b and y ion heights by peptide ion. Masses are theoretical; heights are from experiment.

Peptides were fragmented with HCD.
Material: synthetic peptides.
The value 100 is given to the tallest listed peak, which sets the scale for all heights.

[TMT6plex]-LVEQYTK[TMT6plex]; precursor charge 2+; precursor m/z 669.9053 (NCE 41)
BEGIN PEAKS
343.254,100.0 [b1+]
376.276,44.0 [y1+]
442.323,44.0 [b2+]
477.323,44.0 [y2+]
571.365,50.0 [b3+]
640.387,39.0 [y3+]
699.424,50.0 [b4+]
768.445,26.0 [y4+]
862.487,22.0 [b5+]
897.488,32.0 [y5+]
963.535,7.0 [b6+]
996.556,28.0 [y6+]
END PEAKS

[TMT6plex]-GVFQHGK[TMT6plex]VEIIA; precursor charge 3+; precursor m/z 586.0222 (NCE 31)
BEGIN PEAKS
203.139,21.4 [y2+]
386.260,21.4 [b2+]
399.727,57.1 [b5++]
428.237,21.4 [b6++]
533.328,28.6 [b3+]
548.340,35.7 [y8++]
606.866,28.6 [b7++]
656.401,14.3 [b8++]
661.387,100.0 [b4+]
720.922,78.6 [b9++]
777.464,35.7 [b10++]
901.592,7.1 [y6+]
958.613,28.6 [y7+]
END PEAKS

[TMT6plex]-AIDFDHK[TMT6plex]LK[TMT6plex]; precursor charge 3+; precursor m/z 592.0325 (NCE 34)
BEGIN PEAKS
301.207,34.0 [b1+]
376.276,33.0 [y1+]
414.291,16.0 [b2+]
423.812,10.0 [y3++]
489.360,28.0 [y2+]
492.342,100.0 [y4++]
529.318,53.0 [b3+]
549.855,3.0 [y5++]
623.390,23.0 [y6++]
643.369,10.0 [b7++]
676.387,6.0 [b4+]
680.903,8.0 [y7++]
699.911,3.0 [b8++]
737.445,7.0 [y8++]
791.414,67.0 [b5+]
846.618,5.0 [y3+]
928.473,6.0 [b6+]
983.677,3.0 [y4+]
END PEAKS

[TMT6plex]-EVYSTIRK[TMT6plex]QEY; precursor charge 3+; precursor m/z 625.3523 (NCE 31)
BEGIN PEAKS
182.081,16.0 [y1+]
359.213,40.0 [b1+]
458.281,40.0 [b2+]
533.316,12.0 [y6++]
539.808,20.0 [b7++]
621.345,48.0 [b3+]
627.356,24.0 [y8++]
708.377,40.0 [b4+]
708.888,36.0 [y9++]
718.437,8.0 [b8++]
758.422,100.0 [y10++]
796.440,52.0 [y4+]
809.424,60.0 [b5+]
922.508,8.0 [b6+]
952.541,8.0 [y5+]
1078.609,8.0 [b7+]
END PEAKS

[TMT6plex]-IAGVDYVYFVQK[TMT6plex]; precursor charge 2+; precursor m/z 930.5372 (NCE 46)
BEGIN PEAKS
343.254,50.0 [b1+]
376.276,23.0 [y1+]
414.291,30.0 [b2+]
471.313,39.0 [b3+]
504.334,16.0 [y2+]
570.381,14.0 [b4+]
603.403,7.0 [y3+]
685.408,100.0 [b5+]
750.471,4.0 [y4+]
848.472,31.0 [b6+]
913.534,3.0 [y5+]
947.540,12.0 [b7+]
1110.603,3.0 [b8+]
END PEAKS

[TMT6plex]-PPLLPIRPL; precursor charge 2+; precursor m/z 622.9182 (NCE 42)
BEGIN PEAKS
132.102,2.0 [y1+]
229.155,49.0 [y2+]
327.223,9.0 [b1+]
385.256,8.0 [y3+]
424.276,3.0 [b2+]
498.340,3.0 [y4+]
508.845,30.0 [b7++]
537.360,57.0 [b3+]
557.371,2.0 [b8++]
595.393,32.0 [y5+]
650.444,100.0 [b4+]
708.477,11.0 [y6+]
747.497,4.0 [b5+]
821.561,6.0 [y7+]
860.581,11.0 [b6+]
918.614,57.0 [y8+]
1016.682,21.0 [b7+]
END PEAKS

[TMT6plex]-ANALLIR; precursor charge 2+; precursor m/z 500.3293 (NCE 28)
BEGIN PEAKS
175.119,100.0 [y1+]
288.203,3.0 [y2+]
301.207,13.0 [b1+]
401.287,3.0 [y3+]
415.250,7.0 [b2+]
486.287,20.0 [b3+]
585.408,3.0 [y5+]
599.371,52.0 [b4+]
699.451,14.0 [y6+]
712.456,88.0 [b5+]
825.540,43.0 [b6+]
END PEAKS

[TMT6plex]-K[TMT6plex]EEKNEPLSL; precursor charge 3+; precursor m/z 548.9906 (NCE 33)
BEGIN PEAKS
132.102,8.0 [y1+]
219.134,23.0 [y2+]
429.271,11.0 [y4+]
487.308,22.0 [b4++]
544.329,17.0 [b5++]
608.851,100.0 [b6++]
657.377,10.0 [b7++]
713.919,42.0 [b8++]
757.435,7.0 [b9++]
END PEAKS

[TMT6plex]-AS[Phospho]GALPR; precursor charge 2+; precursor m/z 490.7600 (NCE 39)
BEGIN PEAKS
175.119,90.0 [y1+]
272.172,100.0 [y2+]
301.207,31.0 [b1+]
385.256,19.0 [y3+]
456.293,8.0 [y4+]
468.206,5.0 [b2+]
513.314,46.0 [y5+]
525.227,6.0 [b3+]
596.264,45.0 [b4+]
709.348,19.0 [b5+]
END PEAKS

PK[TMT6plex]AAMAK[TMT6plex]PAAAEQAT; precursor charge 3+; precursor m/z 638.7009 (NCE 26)
BEGIN PEAKS
120.066,5.0 [y1+]
191.103,6.0 [y2+]
299.200,5.0 [b4++]
319.161,4.0 [y3+]
400.239,3.0 [b6++]
455.318,3.0 [b2+]
578.867,100.0 [b7++]
597.392,4.0 [b4+]
662.912,12.0 [b9++]
698.431,19.0 [b10++]
728.433,3.0 [b5+]
733.950,18.0 [b11++]
758.368,14.0 [y8+]
798.471,42.0 [b12++]
799.470,18.0 [b6+]
862.500,30.0 [b13++]
898.019,5.0 [b14++]
END PEAKS

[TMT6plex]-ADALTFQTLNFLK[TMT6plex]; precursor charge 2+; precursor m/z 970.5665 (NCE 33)
BEGIN PEAKS
301.207,24.0 [b1+]
376.276,88.0 [y1+]
416.234,100.0 [b2+]
487.271,49.0 [b3+]
489.360,44.0 [y2+]
600.355,70.0 [b4+]
636.428,33.0 [y3+]
701.403,45.0 [b5+]
750.471,39.0 [y4+]
848.472,25.0 [b6+]
863.555,23.0 [y5+]
964.603,33.0 [y6+]
976.530,31.0 [b7+]
1077.578,17.0 [b8+]
1092.661,19.0 [y7+]
1190.662,11.0 [b9+]
1239.730,24.0 [y8+]
1304.705,11.0 [b10+]
1340.778,22.0 [y9+]
1451.773,10.0 [b11+]
1453.862,7.0 [y10+]
1524.899,14.0 [y11+]
1564.857,6.0 [b12+]
1639.926,4.0 [y12+]
END PEAKS

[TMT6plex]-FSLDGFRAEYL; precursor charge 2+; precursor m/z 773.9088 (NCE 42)
BEGIN PEAKS
132.102,6.0 [y1+]
295.165,16.0 [y2+]
377.239,34.0 [b1+]
464.271,32.0 [b2+]
526.790,15.0 [b7++]
562.309,4.0 [b8++]
577.355,22.0 [b3+]
626.830,9.0 [b9++]
651.346,5.0 [y5+]
692.382,68.0 [b4+]
749.403,47.0 [b5+]
798.414,2.0 [y6+]
855.436,100.0 [y7+]
896.472,16.0 [b6+]
970.463,7.0 [y8+]
1083.547,3.0 [y9+]
1170.579,13.0 [y10+]
END PEAKS